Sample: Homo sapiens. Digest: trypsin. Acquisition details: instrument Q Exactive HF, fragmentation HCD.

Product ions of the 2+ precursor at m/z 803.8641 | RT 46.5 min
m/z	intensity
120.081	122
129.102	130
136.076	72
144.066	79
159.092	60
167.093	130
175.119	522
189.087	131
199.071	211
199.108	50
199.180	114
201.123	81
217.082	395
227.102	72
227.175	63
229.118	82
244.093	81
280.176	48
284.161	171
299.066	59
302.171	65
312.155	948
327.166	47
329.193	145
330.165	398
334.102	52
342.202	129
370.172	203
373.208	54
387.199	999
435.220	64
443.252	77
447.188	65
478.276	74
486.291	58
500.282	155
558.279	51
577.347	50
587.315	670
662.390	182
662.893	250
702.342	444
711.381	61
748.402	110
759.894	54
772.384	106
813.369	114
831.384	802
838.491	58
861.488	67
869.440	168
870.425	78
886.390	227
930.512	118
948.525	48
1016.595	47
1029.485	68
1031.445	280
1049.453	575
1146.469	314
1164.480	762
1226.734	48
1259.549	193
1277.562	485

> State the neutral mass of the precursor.
The m/z less the proton mass (1.00728), all multiplied by 2, is 1605.714 Da.

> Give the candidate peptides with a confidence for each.
DTILDW[+31.9898]EDSLPDR
ID confidence: fairly high, 90%

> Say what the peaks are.
imm(W) 159.092, y1 175.119, a2 189.087, b2-18 199.071, int(IL-28) 199.180, int(SL) 201.123, b2 217.082, int(IL) 227.175, int(LD) 229.118, a3 302.171, b3-18 312.155, b3 330.165, int(DW[+31.9898]) 334.102, int(ILD) 342.202, y3-17 370.172, y3 387.199, b4 443.252, int(LDW[+31.9898]) 447.188, y4 500.282, b5 558.279, y5 587.315, y6 702.342, y7-18 813.369, y7 831.384, y8-18 1031.445, y8 1049.453, y9-18 1146.469, y9 1164.480, y10-18 1259.549, y10 1277.562

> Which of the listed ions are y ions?
y1, y3, y4, y5, y6, y7, y8, y9 and y10.

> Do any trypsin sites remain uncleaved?
None.

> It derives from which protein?
NAD-dependent protein deacylase sirtuin-6 (SIRT6, Q8N6T7), residues 183 to 195.